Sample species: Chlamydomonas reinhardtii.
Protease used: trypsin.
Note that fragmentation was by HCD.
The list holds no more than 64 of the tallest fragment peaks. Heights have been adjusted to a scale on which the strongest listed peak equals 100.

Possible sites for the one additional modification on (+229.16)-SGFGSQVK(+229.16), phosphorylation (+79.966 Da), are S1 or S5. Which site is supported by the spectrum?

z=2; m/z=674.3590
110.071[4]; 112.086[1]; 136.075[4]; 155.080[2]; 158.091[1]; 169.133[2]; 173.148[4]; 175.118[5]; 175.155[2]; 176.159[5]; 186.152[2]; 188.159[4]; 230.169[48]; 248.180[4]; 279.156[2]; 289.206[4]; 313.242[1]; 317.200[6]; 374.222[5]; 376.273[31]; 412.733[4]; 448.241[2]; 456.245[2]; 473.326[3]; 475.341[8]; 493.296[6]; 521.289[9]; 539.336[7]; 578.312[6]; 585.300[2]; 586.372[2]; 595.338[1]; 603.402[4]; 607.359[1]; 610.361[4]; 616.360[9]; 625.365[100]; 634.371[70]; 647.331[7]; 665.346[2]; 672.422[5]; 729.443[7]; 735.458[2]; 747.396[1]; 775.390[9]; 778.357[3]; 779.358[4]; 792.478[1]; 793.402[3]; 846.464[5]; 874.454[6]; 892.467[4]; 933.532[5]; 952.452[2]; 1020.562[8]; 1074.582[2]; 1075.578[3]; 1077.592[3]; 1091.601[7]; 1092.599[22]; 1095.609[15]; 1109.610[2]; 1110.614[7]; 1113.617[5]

Supporting ion data: b1+ at 317.200, b3+ at 521.289 and b4+ at 578.312. Fit: S5, not S1. So it is S5: (+229.16)-SGFGS(+79.97)QVK(+229.16).

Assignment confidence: secure
Peak identities:
tag ion 230.169
a1+ 289.206
b1+ 317.200
b2+ 374.222
y1+ 376.273
y2+ 475.341
a3+ 493.296
b3+ 521.289
b4+ 578.312
y3-NH3+ 586.372
y3+ 603.402
prec-H3PO4++ 625.365
b5-H3PO4+ 647.331
prec-H2O++ 665.346
y4-H3PO4+ 672.422
y5-H3PO4+ 729.443
b6-H3PO4+ 775.390
b7-H3PO4+ 874.454
y7-H3PO4+ 933.532